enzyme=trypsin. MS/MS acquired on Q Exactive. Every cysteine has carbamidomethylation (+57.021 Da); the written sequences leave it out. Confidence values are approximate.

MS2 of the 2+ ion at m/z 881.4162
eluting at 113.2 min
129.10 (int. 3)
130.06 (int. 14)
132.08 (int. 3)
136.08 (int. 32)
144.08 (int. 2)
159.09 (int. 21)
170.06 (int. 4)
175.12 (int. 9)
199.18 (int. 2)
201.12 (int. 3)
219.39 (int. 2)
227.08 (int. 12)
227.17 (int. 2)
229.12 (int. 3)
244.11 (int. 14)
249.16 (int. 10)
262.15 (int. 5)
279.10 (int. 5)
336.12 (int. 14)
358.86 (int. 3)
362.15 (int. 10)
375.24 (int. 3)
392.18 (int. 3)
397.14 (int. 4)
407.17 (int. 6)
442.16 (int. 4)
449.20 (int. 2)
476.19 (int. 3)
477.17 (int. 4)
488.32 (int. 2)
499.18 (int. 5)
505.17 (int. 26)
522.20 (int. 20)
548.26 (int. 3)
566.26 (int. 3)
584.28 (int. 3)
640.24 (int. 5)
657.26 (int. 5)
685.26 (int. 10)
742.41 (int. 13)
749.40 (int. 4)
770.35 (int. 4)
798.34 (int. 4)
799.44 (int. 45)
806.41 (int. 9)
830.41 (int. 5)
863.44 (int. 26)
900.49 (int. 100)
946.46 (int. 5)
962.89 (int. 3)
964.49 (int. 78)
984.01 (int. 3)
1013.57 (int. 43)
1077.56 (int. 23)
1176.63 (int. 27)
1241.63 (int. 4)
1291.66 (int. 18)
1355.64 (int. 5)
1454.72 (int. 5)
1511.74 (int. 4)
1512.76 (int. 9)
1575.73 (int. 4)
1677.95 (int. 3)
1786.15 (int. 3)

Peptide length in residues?
The peptide has 16 residues.

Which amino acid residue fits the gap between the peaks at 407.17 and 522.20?
The difference is 115.03, which corresponds to aspartate (D), residue mass 115.03.

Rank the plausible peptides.
WGYDYITGGGGM(ox)LLSR
Probability: 0.99

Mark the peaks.
136.08 → immonium Y
159.09 → immonium W
175.12 → y(1)
244.11 → b(2)
262.15 → y(2)
336.12 → GYD internal
375.24 → y(3)
392.18 → DYI internal
407.17 → b(3)
442.16 → YDY internal
488.32 → y(4)
499.18 → GYDY internal
522.20 → b(4)
657.26 → a(5)
685.26 → b(5)
742.41 → y(8)-CH4SO
749.40 → y(7)
770.35 → a(6)
798.34 → b(6)
799.44 → y(9)-CH4SO
806.41 → y(8)
863.44 → y(9)
900.49 → y(10)-CH4SO
946.46 → y(10)-H2O
964.49 → y(10)
1013.57 → y(11)-CH4SO
1077.56 → y(11)
1176.63 → y(12)-CH4SO
1291.66 → y(13)-CH4SO
1454.72 → y(14)-CH4SO
1511.74 → y(15)-CH4SO
1575.73 → y(15)

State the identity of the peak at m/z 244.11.
The peak at m/z 244.11 comes from b(2), that is, the first 2 residues (WG), charge 1+.

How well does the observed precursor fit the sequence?
From the calculated m/z, 881.4169, an error of -0.8 ppm follows.

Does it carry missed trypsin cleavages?
No missed sites.

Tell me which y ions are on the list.
y1, y2, y3, y4, y7, y8, y9, y10, y11 and y15.